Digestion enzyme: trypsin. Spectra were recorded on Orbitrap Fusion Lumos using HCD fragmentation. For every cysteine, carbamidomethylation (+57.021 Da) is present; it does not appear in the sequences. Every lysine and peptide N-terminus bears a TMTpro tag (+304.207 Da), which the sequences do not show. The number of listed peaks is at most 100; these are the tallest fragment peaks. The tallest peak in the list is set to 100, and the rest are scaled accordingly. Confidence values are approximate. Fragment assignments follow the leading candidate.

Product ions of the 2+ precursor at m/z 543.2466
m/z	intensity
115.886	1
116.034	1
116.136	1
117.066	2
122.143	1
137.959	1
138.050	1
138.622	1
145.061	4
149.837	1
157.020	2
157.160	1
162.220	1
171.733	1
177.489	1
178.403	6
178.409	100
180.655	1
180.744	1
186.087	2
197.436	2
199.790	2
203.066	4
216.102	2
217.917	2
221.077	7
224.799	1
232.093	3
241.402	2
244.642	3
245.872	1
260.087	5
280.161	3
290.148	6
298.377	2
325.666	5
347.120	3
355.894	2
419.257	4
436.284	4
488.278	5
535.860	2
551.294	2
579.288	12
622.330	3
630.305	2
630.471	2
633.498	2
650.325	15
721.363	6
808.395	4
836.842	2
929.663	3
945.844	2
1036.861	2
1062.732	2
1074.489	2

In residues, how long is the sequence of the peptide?
The peptide has 8 residues.

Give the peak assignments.
y2 +SD (221.077), b1 +N (419.257), b2 +C (579.288), b3 +A (650.325), b4 +A (721.363), b5 +S (808.395), y1-H2O (116.034), y2-H2O (203.066), y3-H2O (260.087), y4-H2O (347.120), a2 (551.294), a3 (622.330), internal SGS (232.093)

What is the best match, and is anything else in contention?
NCAASGSD
Chance of being right: 0.99
Could also be: nothing close

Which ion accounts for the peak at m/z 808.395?
m/z 808.395 is labelled b5, which refers to the first 5 residues (NCAAS), charge 1+.